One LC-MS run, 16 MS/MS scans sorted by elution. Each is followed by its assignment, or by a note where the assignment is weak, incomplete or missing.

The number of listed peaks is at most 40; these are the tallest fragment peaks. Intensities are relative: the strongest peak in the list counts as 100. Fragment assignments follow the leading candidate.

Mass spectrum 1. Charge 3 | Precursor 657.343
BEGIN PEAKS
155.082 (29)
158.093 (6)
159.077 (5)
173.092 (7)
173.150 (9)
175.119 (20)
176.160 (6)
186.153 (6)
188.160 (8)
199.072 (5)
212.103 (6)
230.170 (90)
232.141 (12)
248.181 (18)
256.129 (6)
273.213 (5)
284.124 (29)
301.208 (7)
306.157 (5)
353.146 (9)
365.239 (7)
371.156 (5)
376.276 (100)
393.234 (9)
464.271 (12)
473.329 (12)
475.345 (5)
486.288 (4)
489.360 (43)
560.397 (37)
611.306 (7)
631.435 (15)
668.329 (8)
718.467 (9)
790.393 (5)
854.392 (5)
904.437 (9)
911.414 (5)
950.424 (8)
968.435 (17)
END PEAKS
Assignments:
mz,ion
376.28,y1 +K[TMT6plex]
489.36,y2 +L
560.40,y3 +A
631.44,y4 +A
718.47,y5 +S
393.23,b1 +[TMT6plex]-Y
464.27,b2 +A
611.31,b3 +M[Oxidation]
668.33,b4 +G
854.39,b6 +AD
911.41,b7 +G
968.44,b8 +G
790.39,b6-CH4SO
904.44,b8-CH4SO
950.42,b8-H2O
365.24,a1
155.08,int(GP)
159.08,int(SA)
212.10,int(GGP)
284.12,int(PGE)
371.16,int(PGES)
230.17,cleaved tag
Plausible peptides:
1) [TMT6plex]-YAM[Oxidation]GADGGPGESAALK[TMT6plex] selected as M+1 - confident
Modifications: a TMT 6/10/11-plex tag on the N-terminus, oxidation on M3 and a TMT 6/10/11-plex tag on K16
Explained intensity: 75%
Bond coverage: 12 of 15
Protein match: Uncharacterized protein (EMIHUDRAFT_114164, R1D0V2)
Position in protein: 22-37
Taxon: Emiliania huxleyi
Stretches of unproven order: A5-D6, P9-E11

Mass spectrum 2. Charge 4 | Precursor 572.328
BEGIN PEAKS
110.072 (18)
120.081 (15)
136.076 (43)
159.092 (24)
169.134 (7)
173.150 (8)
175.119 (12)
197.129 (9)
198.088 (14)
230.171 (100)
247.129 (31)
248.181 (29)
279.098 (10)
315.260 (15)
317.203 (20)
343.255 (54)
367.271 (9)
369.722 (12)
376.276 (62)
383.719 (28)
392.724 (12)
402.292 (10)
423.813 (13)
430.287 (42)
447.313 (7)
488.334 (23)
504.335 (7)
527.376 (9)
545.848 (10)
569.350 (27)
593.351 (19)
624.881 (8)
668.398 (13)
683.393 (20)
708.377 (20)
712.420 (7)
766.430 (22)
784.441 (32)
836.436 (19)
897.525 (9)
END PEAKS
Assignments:
mz,ion
376.28,y1 +K[TMT6plex]
367.27,y2(2+) +K[TMT6plex]
423.81,y3(2+) +L
488.33,y4(2+) +E
545.85,y5(2+) +D
624.88,y7(2+) +SA
668.40,y8(2+) +S
317.20,b1 +[TMT6plex]-S
430.29,b2 +I
593.35,b3 +Y
708.38,b4 +D
836.44,b5 +Q
402.29,a2
136.08,immonium Y
230.17,cleaved tag
Plausible peptides:
1) [TMT6plex]-SIYDQISSADELK[TMT6plex]K[TMT6plex] selected as M+2 - tentative
2) [TMT6plex]-SIYDQ[Deamidated]ISSADELK[TMT6plex]K[TMT6plex] selected as M+1 - doubtful
A deamidated peptide is hard to tell from a heavier isotope of the unmodified one.

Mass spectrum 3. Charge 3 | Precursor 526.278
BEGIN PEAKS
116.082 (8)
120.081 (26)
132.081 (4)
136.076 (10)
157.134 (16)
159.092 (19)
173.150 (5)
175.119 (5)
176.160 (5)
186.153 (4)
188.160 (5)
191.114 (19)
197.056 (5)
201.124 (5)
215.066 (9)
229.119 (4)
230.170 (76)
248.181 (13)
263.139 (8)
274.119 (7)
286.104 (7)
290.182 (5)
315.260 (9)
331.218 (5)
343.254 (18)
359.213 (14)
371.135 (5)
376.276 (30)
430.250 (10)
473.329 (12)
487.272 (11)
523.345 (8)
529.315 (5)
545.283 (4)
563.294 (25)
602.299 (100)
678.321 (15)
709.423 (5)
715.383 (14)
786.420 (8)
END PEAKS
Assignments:
mz,ion
175.12,y1 +R
563.29,y4 +SW[Oxidation]V
678.32,y5 +D
359.21,b1 +[TMT6plex]-E
430.25,b2 +A
487.27,b3 +G
602.30,b4 +D
715.38,b5 +I
786.42,b6 +A
545.28,y4-H2O
331.22,a1
201.12,int(DI-CO)
229.12,int(DI)
159.09,immonium W
230.17,cleaved tag
Plausible peptides:
1) [TMT6plex]-EAGDIAIDSW[Oxidation]VR - tentative

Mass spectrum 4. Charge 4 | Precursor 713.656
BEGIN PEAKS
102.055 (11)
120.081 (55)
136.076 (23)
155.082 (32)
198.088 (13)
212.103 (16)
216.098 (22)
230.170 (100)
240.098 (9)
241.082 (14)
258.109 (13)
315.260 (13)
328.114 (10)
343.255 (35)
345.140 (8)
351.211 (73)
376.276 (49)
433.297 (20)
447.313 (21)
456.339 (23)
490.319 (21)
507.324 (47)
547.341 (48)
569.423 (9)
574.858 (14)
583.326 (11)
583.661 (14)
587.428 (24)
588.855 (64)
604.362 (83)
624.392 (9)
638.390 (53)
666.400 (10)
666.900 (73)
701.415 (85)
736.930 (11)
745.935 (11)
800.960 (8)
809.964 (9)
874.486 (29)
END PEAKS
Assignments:
mz,ion
376.28,y1 +K[TMT6plex]
433.30,y2 +G
490.32,y3 +G
547.34,y4 +G
604.36,y5 +G
701.42,y6 +P
351.21,y6(2+)
587.43,b1 +[TMT6plex]-K[TMT6plex]
507.32,b5(2+)
588.86,b6(2+) +Y
638.39,b7(2+) +V
666.90,b8(2+) +G
745.94,b10(2+) +AS
809.96,b11(2+) +Q
874.49,b12(2+) +E
736.93,b10-H2O(2+)
800.96,b11-H2O(2+)
155.08,int(PG)
198.09,int(SQ-H2O)
212.10,int(PGG)
216.10,int(SQ)
240.10,int(QE-H2O)
258.11,int(QE)
345.14,int(SQE)
102.06,immonium E
120.08,immonium F
136.08,immonium Y
230.17,cleaved tag
Plausible peptides:
1) [TMT6plex]-K[TMT6plex]PLSEYVGASQELAAFPGGGGK[TMT6plex] selected as M+1 - confident
Modifications: a TMT 6/10/11-plex tag on the N-terminus, a TMT 6/10/11-plex tag on K1 and a TMT 6/10/11-plex tag on K22
Explained intensity: 85%
Bond coverage: 14 of 21
Protein match: Light harvesting protein (Lhcf4_2, R1DWS2)
Position in protein: 52-73
Taxon: Emiliania huxleyi
Stretches of unproven order: P2-E5, A9-S10, L13-F16

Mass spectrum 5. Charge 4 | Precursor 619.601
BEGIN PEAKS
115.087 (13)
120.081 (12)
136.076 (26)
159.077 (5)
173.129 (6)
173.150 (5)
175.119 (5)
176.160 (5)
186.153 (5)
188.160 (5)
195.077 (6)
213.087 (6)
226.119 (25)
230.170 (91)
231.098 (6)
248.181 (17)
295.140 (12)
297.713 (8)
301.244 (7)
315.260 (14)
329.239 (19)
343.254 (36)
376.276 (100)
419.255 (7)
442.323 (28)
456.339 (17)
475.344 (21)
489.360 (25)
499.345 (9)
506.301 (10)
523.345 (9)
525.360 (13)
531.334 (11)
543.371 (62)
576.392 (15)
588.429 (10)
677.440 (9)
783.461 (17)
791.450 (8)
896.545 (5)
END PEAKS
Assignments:
mz,ion
376.28,y1 +K[TMT6plex]
489.36,y2 +L
576.39,y3 +S
677.44,y4 +T
329.24,b1 +[TMT6plex]-V
442.32,b2 +L
543.37,b3 +T
525.36,b3-H2O
301.24,a1
230.17,cleaved tag
Plausible peptides:
1) [TMT6plex]-VLTPQSADGVETEVAATSLK[TMT6plex] selected as M+1 - fairly confident
Modifications: a TMT 6/10/11-plex tag on the N-terminus and a TMT 6/10/11-plex tag on K20
Explained intensity: 52%
Bond coverage: 7 of 19
Stretches of unproven order: P4-A16

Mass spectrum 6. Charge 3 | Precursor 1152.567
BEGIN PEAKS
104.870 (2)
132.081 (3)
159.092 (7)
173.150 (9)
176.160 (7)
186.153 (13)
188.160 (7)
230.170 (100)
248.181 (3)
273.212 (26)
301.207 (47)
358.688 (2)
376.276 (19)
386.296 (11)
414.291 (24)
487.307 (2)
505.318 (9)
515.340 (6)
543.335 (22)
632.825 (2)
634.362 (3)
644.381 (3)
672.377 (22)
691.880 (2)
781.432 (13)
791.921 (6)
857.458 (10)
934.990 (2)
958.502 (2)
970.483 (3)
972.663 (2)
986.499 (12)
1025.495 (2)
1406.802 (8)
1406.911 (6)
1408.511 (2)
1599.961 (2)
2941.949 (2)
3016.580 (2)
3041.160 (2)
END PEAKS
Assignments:
mz,ion
376.28,y1 +K[TMT6plex]
505.32,y2 +E
634.36,y3 +E
781.43,y4 +F
1025.50,y6 +ED
691.88,y7(2+) +K[TMT6plex]
791.92,y9(2+) +AE
970.48,y12(2+) +NQD
301.21,b1 +[TMT6plex]-A
414.29,b2 +I
543.34,b3 +E
672.38,b4 +E
857.46,b6 +AN
986.50,b7 +E
487.31,y2-H2O
273.21,a1
386.30,a2
515.34,a3
644.38,a4
958.50,a7
159.09,immonium W
230.17,cleaved tag
Plausible peptides:
1) [TMT6plex]-AIEEANEWLDDNQDAEK[TMT6plex]EDFEEK[TMT6plex] selected as M+1 - confident
Modifications: a TMT 6/10/11-plex tag on the N-terminus, a TMT 6/10/11-plex tag on K17 and a TMT 6/10/11-plex tag on K23
Explained intensity: 82%
Bond coverage: 14 of 22
Protein match: Heat shock protein 70 (EMIHUDRAFT_442092, R1F8P6)
Position in protein: 594-616
Taxon: Emiliania huxleyi
Stretches of unproven order: A5-N6, W8-D11, N12-D14, A15-E16, E18-D19

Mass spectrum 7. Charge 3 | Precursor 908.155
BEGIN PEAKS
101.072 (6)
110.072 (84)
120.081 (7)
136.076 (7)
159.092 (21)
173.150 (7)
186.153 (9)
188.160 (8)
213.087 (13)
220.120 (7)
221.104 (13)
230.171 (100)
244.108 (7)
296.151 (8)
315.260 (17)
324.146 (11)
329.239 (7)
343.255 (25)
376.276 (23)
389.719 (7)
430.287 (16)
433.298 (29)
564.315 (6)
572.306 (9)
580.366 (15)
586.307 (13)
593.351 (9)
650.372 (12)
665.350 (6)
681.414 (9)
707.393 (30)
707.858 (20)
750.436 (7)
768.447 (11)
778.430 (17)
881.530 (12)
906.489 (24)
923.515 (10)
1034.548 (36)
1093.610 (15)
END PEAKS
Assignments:
mz,ion
376.28,y1 +K[TMT6plex]
433.30,y2 +G
580.37,y3 +F
681.41,y4 +T
768.45,y5 +S
881.53,y6 +L
1093.61,y8 +PD
343.26,b1 +[TMT6plex]-I
430.29,b2 +S
593.35,b3 +Y
650.37,b4 +G
707.39,b5 +G
778.43,b6 +A
906.49,b7 +Q
1034.55,b8 +Q
586.31,b9(2+) +H
707.86,b11(2+) +WG
750.44,y5-H2O
315.26,a1
213.09,int(PD)
244.11,int(WG)
296.15,int(HW-CO)
324.15,int(HW)
101.07,immonium Q
110.07,immonium H
120.08,immonium F
136.08,immonium Y
159.09,immonium W
230.17,cleaved tag
Plausible peptides:
1) [TMT6plex]-ISYGGAQQHWGITPDLSTFGK[TMT6plex] selected as M+1 - confident
Modifications: a TMT 6/10/11-plex tag on the N-terminus and a TMT 6/10/11-plex tag on K21
Explained intensity: 87%
Bond coverage: 17 of 20
Stretches of unproven order: W10-G11, I12-T13, P14-D15

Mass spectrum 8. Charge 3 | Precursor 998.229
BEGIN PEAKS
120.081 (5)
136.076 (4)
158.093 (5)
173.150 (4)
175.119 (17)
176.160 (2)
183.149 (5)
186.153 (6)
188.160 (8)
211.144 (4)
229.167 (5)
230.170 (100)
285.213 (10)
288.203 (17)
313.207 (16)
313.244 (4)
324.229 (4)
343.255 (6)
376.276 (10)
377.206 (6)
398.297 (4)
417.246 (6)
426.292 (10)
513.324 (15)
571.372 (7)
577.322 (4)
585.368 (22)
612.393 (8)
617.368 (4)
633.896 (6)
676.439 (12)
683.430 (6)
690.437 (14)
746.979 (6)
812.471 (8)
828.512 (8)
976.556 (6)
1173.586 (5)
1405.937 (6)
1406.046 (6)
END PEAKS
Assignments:
mz,ion
175.12,y1 +R
288.20,y2 +L
417.25,y3 +E
1173.59,y12
377.21,b1 +[TMT6plex]-M[Oxidation]
577.32,b3 +LS
617.37,b7(2+)
158.09,y1-NH3
426.29,b2-CH4SO
513.32,b3-CH4SO
612.39,b4-CH4SO
683.43,b5-CH4SO
812.47,b6-CH4SO
976.56,parent-CH4SO(3+)
136.08,immonium Y
230.17,cleaved tag
Plausible peptides:
1) [TMT6plex]-M[Oxidation]LSVAEK[TMT6plex]PILYVGQGAVAGSEELR selected as M+1 - fairly confident
Modifications: a TMT 6/10/11-plex tag on the N-terminus, oxidation on M1 and a TMT 6/10/11-plex tag on K7
Explained intensity: 55%
Bond coverage: 7 of 23
Protein match: acetolactate synthase (EHUX00137_LOCUS4807, A0A7S3W1I4)
Position in protein: 253-276
Taxon: Emiliania huxleyi
Stretches of unproven order: L2-S3, V4-K7, P8-V12, G13-E21

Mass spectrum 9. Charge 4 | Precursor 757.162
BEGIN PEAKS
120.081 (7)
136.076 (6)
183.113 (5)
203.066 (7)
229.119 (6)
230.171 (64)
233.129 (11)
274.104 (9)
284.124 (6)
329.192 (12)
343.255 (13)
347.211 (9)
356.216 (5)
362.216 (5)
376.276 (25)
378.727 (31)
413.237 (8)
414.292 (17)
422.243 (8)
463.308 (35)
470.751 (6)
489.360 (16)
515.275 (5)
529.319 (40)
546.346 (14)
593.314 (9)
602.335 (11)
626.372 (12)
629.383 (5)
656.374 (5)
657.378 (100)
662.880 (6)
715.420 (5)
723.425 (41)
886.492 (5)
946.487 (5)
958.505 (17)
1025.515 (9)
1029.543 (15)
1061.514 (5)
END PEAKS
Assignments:
mz,ion
376.28,y1 +K[TMT6plex]
463.31,y2 +S
626.37,y3 +Y
723.43,y4 +P
362.22,y4(2+)
662.88,y7(2+) +K[TMT6plex]ED
343.26,b1 +[TMT6plex]-L
414.29,b2 +A
529.32,b3 +D
657.38,b4 +Q
958.51,b7 +VSD
1029.54,b8 +A
629.38,a4
203.07,int(SD)
229.12,int(LD)
274.10,int(SDA)
602.34,int(K[TMT6plex]ED)
715.42,int(LK[TMT6plex]ED)
136.08,immonium Y
230.17,cleaved tag
Plausible peptides:
1) [TMT6plex]-LADQVSDAVLDAC[Carbamidomethyl]LK[TMT6plex]EDPYSK[TMT6plex] selected as M+1 - confident
Modifications: a TMT 6/10/11-plex tag on the N-terminus, carbamidomethylation on C13, a TMT 6/10/11-plex tag on K15 and a TMT 6/10/11-plex tag on K21
Explained intensity: 71%
Bond coverage: 11 of 20
Stretches of unproven order: V5-D7, V9-L14, K15-D17

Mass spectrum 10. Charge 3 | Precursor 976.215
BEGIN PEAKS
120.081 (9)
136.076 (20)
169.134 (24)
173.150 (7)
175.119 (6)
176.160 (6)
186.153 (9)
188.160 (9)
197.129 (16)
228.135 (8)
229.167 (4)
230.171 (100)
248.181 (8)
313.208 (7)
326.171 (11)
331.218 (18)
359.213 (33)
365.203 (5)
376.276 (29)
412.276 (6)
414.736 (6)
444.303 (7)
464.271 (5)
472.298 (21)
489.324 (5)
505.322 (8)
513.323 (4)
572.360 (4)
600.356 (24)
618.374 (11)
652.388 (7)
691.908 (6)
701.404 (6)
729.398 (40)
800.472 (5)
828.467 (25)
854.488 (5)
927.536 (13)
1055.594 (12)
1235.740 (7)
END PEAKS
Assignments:
mz,ion
376.28,y1 +K[TMT6plex]
505.32,y2 +E
652.39,y3 +F
1235.74,y6 +PEK[TMT6plex]
618.37,y6(2+)
691.91,y7(2+) +F
854.49,y10(2+) +PVE
359.21,b1 +[TMT6plex]-E
472.30,b2 +L
600.36,b3 +Q
729.40,b4 +E
828.47,b5 +V
927.54,b6 +V
1055.59,b7 +Q
331.22,a1
444.30,a2
572.36,a3
701.40,a4
800.47,a5
169.13,int(PV-CO)
197.13,int(PV)
228.14,int(VQ)
326.17,int(PVE)
120.08,immonium F
136.08,immonium Y
230.17,cleaved tag
Plausible peptides:
1) [TMT6plex]-ELQEVVQYPVEFPEK[TMT6plex]FEK[TMT6plex] selected as M+1 - confident
Modifications: a TMT 6/10/11-plex tag on the N-terminus, a TMT 6/10/11-plex tag on K15 and a TMT 6/10/11-plex tag on K18
Explained intensity: 84%
Bond coverage: 13 of 17
Stretches of unproven order: P9-E11, P13-K15

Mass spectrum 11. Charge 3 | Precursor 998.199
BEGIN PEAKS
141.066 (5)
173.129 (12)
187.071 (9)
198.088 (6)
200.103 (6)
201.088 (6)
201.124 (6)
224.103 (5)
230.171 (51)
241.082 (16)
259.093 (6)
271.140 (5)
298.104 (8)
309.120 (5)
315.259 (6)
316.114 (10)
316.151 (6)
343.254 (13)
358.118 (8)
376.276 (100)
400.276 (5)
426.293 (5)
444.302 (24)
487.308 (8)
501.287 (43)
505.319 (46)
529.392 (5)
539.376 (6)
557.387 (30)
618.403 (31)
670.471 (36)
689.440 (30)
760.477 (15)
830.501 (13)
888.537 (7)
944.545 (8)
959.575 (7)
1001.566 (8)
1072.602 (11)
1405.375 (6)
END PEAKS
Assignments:
mz,ion
376.28,y1 +K[TMT6plex]
505.32,y2 +E
618.40,y3 +L
689.44,y4 +A
760.48,y5 +A
888.54,y6 +Q
959.58,y7 +A
343.25,b1 +[TMT6plex]-I
444.30,b2 +T
557.39,b3 +I
670.47,b4 +L
830.50,b5 +C[Carbamidomethyl]
944.55,b6 +N
1001.57,b7 +G
1072.60,b8 +A
487.31,y2-H2O
426.29,b2-H2O
539.38,b3-H2O
315.26,a1
529.39,a3
173.13,int(SI-CO)
187.07,int(EG)
200.10,int(AQ)
201.09,int(AE)
201.12,int(SI)
241.08,int(EE-H2O)
259.09,int(EE)
271.14,int(AQA)
298.10,int(EEG-H2O)
316.11,int(EEG)
316.15,int(SID)
230.17,cleaved tag
Plausible peptides:
1) [TMT6plex]-ITILC[Carbamidomethyl]NGAEEGASIDASTAQAALEK[TMT6plex] selected as M+1 - confident
Modifications: a TMT 6/10/11-plex tag on the N-terminus, carbamidomethylation on C5 and a TMT 6/10/11-plex tag on K25
Explained intensity: 87%
Bond coverage: 15 of 24
Protein match: ATP synthase epsilon chain, chloroplastic (atpE, Q4G3C9)
Position in protein: 74-98
Taxon: Emiliania huxleyi
Stretches of unproven order: E9-T18

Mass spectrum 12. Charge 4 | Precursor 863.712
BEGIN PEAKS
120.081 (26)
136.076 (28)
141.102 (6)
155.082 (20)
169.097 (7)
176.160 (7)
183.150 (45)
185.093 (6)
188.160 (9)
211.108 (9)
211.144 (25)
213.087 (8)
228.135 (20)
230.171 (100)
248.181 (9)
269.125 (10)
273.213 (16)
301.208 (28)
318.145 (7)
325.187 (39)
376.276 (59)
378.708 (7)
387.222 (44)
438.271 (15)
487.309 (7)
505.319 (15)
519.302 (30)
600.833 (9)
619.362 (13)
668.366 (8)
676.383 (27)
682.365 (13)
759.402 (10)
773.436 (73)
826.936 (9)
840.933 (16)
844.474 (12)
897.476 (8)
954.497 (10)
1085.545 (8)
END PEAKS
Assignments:
mz,ion
376.28,y1 +K[TMT6plex]
505.32,y2 +E
619.36,y3 +N
676.38,y4 +G
773.44,y5 +P
387.22,y5(2+)
844.47,y6 +A
301.21,b1 +[TMT6plex]-A
519.30,b8(2+)
600.83,b9(2+) +Y
682.37,b10(2+) +Y
759.40,b12(2+) +PG
840.93,b13(2+) +Y
897.48,b14(2+) +L
954.50,b15(2+) +N
1085.55,b17(2+) +FD
487.31,y2-H2O
378.71,y5-NH3(2+)
273.21,a1
141.10,int(AP-CO)
155.08,int(PG)
169.10,int(AP)
183.15,int(PL-CO)
185.09,int(PS)
211.14,int(PL)
213.09,int(PD)
228.14,int(LN)
269.13,int(PGN)
318.15,int(YPG)
325.19,int(PLN)
438.27,int(PLNL)
120.08,immonium F
136.08,immonium Y
230.17,cleaved tag
Plausible peptides:
1) [TMT6plex]-APSALRPDYYPGYLNFDPLNLAPGNEK[TMT6plex] selected as M+1 - confident
Modifications: a TMT 6/10/11-plex tag on the N-terminus and a TMT 6/10/11-plex tag on K27
Explained intensity: 94%
Bond coverage: 15 of 26
Stretches of unproven order: P2-D8, P11-G12, F16-D17, P18-L21

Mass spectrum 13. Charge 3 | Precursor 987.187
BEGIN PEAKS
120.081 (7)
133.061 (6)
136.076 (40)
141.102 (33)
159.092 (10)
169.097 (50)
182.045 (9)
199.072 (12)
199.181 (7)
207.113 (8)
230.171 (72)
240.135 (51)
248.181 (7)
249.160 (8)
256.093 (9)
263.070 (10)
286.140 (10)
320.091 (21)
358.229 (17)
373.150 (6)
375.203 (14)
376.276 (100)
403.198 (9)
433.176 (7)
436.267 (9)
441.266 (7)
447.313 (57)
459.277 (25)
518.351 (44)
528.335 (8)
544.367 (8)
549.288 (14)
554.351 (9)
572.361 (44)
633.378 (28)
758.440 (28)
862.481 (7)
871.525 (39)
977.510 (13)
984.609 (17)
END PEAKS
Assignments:
mz,ion
376.28,y1 +K[TMT6plex]
447.31,y2 +A
518.35,y3 +A
633.38,y4 +D
862.48,y6 +TQ
977.51,y7 +D
358.23,b1 +[TMT6plex]-Q
459.28,b2 +T
572.36,b3 +I
758.44,b4 +W
871.53,b5 +L
984.61,b6 +L
441.27,b2-H2O
554.35,b3-H2O
544.37,a3
141.10,int(PA-CO)
169.10,int(PA)
240.14,int(PAA)
263.07,int(DM[Oxidation])
286.14,int(LGD)
320.09,int(GDM[Oxidation])
403.20,int(YPAA)
433.18,int(LGDM[Oxidation])
136.08,immonium Y
159.09,immonium W
230.17,cleaved tag
Plausible peptides:
1) [TMT6plex]-QTIWLLGDM[Oxidation]YPAAYIDTQDAAK[TMT6plex] selected as M+1 - confident
Modifications: a TMT 6/10/11-plex tag on the N-terminus, oxidation on M9 and a TMT 6/10/11-plex tag on K22
Explained intensity: 86%
Bond coverage: 12 of 21
Protein match: Hypothetical chloroplast RF39 (ycf39, Q4G340)
Position in protein: 163-184
Taxon: Emiliania huxleyi
Stretches of unproven order: G7-I15, T17-Q18

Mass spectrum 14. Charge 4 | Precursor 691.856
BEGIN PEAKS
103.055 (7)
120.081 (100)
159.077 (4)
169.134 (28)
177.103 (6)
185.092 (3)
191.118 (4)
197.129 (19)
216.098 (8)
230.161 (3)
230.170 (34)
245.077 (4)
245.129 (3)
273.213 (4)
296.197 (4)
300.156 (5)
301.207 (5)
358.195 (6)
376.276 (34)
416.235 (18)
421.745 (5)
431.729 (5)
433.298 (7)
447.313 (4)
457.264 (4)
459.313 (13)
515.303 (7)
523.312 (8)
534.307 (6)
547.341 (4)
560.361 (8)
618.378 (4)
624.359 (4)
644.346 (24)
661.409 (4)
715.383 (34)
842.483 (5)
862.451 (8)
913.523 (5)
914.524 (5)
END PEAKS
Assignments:
mz,ion
376.28,y1 +K[TMT6plex]
523.31,y2 +M[Oxidation]
624.36,y3 +T
301.21,b1 +[TMT6plex]-A
416.24,b2 +D
515.30,b3 +V
644.35,b4 +E
715.38,b5 +A
862.45,b6 +F
459.31,y2-CH4SO
560.36,y3-CH4SO
661.41,y4-CH4SO
273.21,a1
159.08,int(AS)
169.13,int(PV-CO)
197.13,int(PV)
216.10,int(SQ)
245.08,int(DE)
245.13,int(FP)
296.20,int(PVV)
300.16,int(VEA)
120.08,immonium F
230.17,cleaved tag
Plausible peptides:
1) [TMT6plex]-ADVEAFASQFPVVGFDETTM[Oxidation]K[TMT6plex] selected as M+1 - fairly confident
Modifications: a TMT 6/10/11-plex tag on the N-terminus, oxidation on M20 and a TMT 6/10/11-plex tag on K21
Explained intensity: 82%
Bond coverage: 9 of 20
Stretches of unproven order: A7-T18

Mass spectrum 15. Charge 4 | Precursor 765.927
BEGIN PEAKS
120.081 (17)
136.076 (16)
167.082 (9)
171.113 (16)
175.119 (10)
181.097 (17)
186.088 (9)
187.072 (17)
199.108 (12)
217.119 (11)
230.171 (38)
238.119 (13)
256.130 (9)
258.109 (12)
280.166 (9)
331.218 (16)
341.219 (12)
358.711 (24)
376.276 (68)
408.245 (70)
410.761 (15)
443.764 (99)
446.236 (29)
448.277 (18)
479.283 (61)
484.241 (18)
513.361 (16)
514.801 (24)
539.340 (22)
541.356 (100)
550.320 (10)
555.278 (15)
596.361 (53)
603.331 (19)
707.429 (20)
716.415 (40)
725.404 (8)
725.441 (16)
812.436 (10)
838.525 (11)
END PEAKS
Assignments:
mz,ion
376.28,y1 +K[TMT6plex]
539.34,y2 +Y
596.36,y3 +G
725.40,y4 +E
812.44,y5 +S
331.22,b1 +[TMT6plex]-T
541.36,b3 +PI
725.44,b5 +PS
838.53,b6 +L
707.43,b5-H2O
513.36,a3
238.12,int(PTG-H2O)
256.13,int(PTG)
258.11,int(GEA)
484.24,int(PSLGE)
555.28,int(PSLGEA)
136.08,immonium Y
230.17,cleaved tag
Plausible peptides:
1) [TMT6plex]-TPIPSLGEALGQIPTGIGSDLSEGYK[TMT6plex] selected as M+2 - fairly confident
Modifications: a TMT 6/10/11-plex tag on the N-terminus and a TMT 6/10/11-plex tag on K26
Explained intensity: 46%
Bond coverage: 9 of 25
Stretches of unproven order: P2-I3, P4-S5, G7-L21

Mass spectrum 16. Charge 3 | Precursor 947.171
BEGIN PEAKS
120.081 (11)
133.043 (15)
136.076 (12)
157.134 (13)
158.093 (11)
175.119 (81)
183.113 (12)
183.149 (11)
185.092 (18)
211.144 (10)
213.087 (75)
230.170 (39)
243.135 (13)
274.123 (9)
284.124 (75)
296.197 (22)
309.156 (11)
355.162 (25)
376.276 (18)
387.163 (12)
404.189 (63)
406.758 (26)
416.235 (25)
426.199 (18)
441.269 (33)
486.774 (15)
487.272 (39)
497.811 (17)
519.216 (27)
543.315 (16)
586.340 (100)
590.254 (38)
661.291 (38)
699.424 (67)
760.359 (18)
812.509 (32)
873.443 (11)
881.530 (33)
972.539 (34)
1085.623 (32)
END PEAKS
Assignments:
mz,ion
175.12,y1 +R
404.19,y3 +ND
519.22,y4 +D
590.25,y5 +A
661.29,y6 +A
760.36,y7 +V
873.44,y8 +L
416.24,b2 +[TMT6plex]-AD
487.27,b3 +A
586.34,b4 +V
699.42,b5 +I
812.51,b6 +L
972.54,b7 +C[Carbamidomethyl]
1085.62,b8 +L
158.09,y1-NH3
387.16,y3-NH3
183.15,int(LP-CO)
185.09,int(PD-CO)
211.14,int(LP)
213.09,int(PD)
243.14,int(IE)
274.12,int(LC[Carbamidomethyl])
284.12,int(PDA)
355.16,int(PDAA)
426.20,int(PDAAA)
133.04,immonium C(cam)
230.17,cleaved tag
Plausible peptides:
1) [TMT6plex]-ADAVILC[Carbamidomethyl]LPDAAAIEAAALVAADNDR selected as M+1 - confident
Modifications: a TMT 6/10/11-plex tag on the N-terminus and carbamidomethylation on C7
Explained intensity: 80%
Bond coverage: 14 of 25
Stretches of unproven order: A1-D2, P9-A18, N24-D25

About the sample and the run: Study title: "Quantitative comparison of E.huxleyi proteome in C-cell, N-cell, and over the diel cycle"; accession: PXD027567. Source species: Emiliania huxleyi. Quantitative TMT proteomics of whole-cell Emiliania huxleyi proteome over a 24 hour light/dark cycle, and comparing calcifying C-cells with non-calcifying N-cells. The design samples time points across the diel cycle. The peptides come from proteins digested with trypsin. Tandem mass spectra were obtained on Q Exactive HF by means of HCD fragmentation.